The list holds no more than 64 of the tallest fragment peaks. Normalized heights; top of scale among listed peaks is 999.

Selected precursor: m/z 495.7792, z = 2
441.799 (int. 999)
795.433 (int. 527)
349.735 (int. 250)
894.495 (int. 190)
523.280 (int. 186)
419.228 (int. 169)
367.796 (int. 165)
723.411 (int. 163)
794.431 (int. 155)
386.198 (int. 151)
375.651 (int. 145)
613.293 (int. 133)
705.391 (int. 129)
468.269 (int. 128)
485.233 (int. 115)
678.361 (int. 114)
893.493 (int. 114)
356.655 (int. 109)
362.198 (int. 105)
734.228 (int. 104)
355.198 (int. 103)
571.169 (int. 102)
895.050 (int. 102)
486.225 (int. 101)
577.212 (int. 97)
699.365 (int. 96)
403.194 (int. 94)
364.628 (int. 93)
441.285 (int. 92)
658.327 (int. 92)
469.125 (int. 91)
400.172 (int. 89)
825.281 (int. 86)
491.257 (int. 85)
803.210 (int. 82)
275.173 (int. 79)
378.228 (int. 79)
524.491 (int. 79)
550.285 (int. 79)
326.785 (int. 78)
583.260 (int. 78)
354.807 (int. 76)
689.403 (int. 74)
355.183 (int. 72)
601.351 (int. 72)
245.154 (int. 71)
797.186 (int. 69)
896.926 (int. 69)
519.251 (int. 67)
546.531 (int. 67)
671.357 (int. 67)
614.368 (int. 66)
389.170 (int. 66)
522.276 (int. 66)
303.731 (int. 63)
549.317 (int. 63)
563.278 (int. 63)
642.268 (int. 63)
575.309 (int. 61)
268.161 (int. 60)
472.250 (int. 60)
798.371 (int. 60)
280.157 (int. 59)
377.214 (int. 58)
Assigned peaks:
523.280 → y4
723.411 → y6
794.431 → y7
705.391 → y6-18
468.269 → b5
893.493 → y8
362.198 → y6(2+)
355.198 → b4
275.173 → y2
268.161 → b3
Match: PVASLFTQK (likely, 80%)

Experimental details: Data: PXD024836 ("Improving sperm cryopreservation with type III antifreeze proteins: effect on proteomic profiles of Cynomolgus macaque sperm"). Sample conditions: organism: Macaca fascicularis; material: sperm. enzyme=trypsin. The instrument in this experiment was timsTOF Pro.